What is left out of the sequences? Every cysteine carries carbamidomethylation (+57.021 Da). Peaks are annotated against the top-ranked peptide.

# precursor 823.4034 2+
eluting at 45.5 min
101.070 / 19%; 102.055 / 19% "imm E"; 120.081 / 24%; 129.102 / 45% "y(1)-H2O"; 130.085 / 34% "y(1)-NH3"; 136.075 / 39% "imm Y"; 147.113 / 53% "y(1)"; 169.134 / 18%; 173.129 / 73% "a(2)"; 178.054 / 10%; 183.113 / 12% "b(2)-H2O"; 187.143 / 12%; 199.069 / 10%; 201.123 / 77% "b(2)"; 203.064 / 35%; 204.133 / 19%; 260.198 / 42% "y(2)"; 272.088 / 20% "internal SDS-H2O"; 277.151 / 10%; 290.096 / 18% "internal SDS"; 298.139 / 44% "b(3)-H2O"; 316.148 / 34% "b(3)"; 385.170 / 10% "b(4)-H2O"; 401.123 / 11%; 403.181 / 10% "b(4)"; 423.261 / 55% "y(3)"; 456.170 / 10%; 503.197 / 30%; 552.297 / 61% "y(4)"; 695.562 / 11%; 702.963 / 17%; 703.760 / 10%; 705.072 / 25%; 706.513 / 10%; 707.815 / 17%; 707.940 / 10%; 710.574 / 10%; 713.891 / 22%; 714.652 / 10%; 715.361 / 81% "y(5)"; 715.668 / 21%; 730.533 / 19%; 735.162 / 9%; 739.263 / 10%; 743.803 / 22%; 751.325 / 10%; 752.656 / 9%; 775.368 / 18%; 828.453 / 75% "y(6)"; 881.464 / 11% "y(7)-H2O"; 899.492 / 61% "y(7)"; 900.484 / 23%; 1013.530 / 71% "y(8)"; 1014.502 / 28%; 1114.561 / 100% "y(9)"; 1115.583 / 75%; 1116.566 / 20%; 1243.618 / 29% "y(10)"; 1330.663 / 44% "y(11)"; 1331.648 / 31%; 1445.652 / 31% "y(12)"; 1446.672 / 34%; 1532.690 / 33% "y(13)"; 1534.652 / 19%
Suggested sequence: LSDSETNALYEYLK 99%
Elemental formula: C73H112N16O27
Calculated monoisotopic mass: 1644.7883 Da
Precursor error: +2.4 ppm
Share of listed intensity explained: 63%
Source protein: Cytochrome c oxidase subunit 2 (ctaC, P24011)
Protein's organism: Bacillus subtilis
Residues the ladder does not order: none

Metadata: The sample is from Bacillus subtilis. Digestion was done with trypsin. Analysis was carried out on Q Exactive.